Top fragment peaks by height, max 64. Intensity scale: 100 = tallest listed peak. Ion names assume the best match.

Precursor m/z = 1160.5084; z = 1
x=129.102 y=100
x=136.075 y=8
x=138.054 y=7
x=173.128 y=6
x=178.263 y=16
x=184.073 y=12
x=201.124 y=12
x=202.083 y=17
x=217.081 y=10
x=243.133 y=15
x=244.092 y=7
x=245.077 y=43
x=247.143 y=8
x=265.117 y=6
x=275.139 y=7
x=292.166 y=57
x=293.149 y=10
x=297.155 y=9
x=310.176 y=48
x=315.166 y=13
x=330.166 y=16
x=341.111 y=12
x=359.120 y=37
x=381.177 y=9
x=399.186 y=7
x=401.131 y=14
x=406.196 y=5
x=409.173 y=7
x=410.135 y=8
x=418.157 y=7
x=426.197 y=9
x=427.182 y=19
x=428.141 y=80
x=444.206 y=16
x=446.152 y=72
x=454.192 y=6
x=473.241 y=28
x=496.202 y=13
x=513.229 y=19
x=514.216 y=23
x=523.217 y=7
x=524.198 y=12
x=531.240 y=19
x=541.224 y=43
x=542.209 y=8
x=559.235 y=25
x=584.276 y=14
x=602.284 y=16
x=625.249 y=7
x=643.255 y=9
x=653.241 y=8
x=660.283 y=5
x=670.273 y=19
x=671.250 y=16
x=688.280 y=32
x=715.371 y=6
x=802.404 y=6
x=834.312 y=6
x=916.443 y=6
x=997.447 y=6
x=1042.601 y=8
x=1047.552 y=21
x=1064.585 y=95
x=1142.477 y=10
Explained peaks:
- 310.176: y2
- 473.241: y3
- 602.284: y4
- 715.371: y5
- 802.404: y6
- 916.443: y7
- 245.077: b2
- 359.120: b3
- 446.152: b4
- 559.235: b5
- 688.280: b6
- 292.166: y2-H2O
- 584.276: y4-H2O
- 428.141: b4-H2O
- 541.224: b5-H2O
- 542.209: b5-NH3
- 670.273: b6-H2O
- 671.250: b6-NH3
- 834.312: b7-NH3
- 217.081: a2
- 418.157: a4
- 531.240: a5
- 660.283: a6
- 173.128: internal-SL-CO
- 184.073: internal-NS-H2O
- 201.124: internal-SL
- 202.083: internal-NS
- 243.133: internal-LE
- 244.092: internal-EN
- 297.155: internal-NSL-H2O
- 315.166: internal-NSL
- 330.166: internal-SLE
- 406.196: internal-LEY
- 136.075: Y immonium
Matches:
* DENSLEYKY	99%
Modifications: none
Formula: C51H73N11O20
Theoretical neutral mass: 1159.5033 Da
Explained intensity: 59%
Cleavages seen: 6 of 8
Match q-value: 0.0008
Protein: SURP and G-patch domain-containing protein 2 (SUGP2, Q8IX01)
Position in protein: 621-629
Taxon: Homo sapiens
Precursor neutral mass: 1159.501 Da
Order taken from the database: D1-E2, K8-Y9

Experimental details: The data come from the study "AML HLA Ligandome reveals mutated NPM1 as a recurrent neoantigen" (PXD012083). Material from Homo sapiens was analysed. Conditions of this sample: clinical group: acute myeloid leukemia; extract: HLA-bound peptides (immunoprecipitation). Peptides analyzed as is, no protease digest. Precursor fragmentation: HCD.